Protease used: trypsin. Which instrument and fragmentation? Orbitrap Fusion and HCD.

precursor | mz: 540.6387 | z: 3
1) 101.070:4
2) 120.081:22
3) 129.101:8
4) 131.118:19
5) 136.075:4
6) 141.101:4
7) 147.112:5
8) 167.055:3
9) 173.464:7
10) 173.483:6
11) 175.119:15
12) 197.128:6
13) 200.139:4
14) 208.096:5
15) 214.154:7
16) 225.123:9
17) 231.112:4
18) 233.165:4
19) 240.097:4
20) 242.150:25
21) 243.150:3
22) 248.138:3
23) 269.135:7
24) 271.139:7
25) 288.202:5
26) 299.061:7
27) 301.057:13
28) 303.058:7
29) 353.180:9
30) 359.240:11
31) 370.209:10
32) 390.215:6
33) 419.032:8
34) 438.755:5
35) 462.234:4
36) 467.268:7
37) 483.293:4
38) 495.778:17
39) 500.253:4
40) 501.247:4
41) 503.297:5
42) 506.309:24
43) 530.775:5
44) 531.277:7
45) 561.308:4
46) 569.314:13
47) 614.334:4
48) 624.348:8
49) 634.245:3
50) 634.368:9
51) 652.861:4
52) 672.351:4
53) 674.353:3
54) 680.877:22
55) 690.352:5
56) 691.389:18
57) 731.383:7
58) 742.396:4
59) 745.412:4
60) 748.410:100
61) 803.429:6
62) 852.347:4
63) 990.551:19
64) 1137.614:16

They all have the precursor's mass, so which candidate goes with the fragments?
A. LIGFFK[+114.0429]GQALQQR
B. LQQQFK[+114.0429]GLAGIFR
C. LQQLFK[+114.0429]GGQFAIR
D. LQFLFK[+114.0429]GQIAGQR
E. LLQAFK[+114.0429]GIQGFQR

C
Series b and y, matched ions: 1 for A, 3 for B, 14 for C, 2 for D and 2 for E.

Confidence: confident, 99%
Peak labels:
mz,ion
101.070,imm. Q
120.081,imm. F
175.119,y1
214.154,a2
225.123,b2-17
242.150,b2
288.202,y2
353.180,b3-17
359.240,y3
370.209,b3
390.215,int(FK[+114.0429])
483.293,b4
495.778,y8^2+
503.297,int(LFK[+114.0429])
506.309,y4
569.314,y9^2+
634.368,y5
691.389,y6
731.383,y7-17
748.410,y7
990.551,y8
1137.614,y9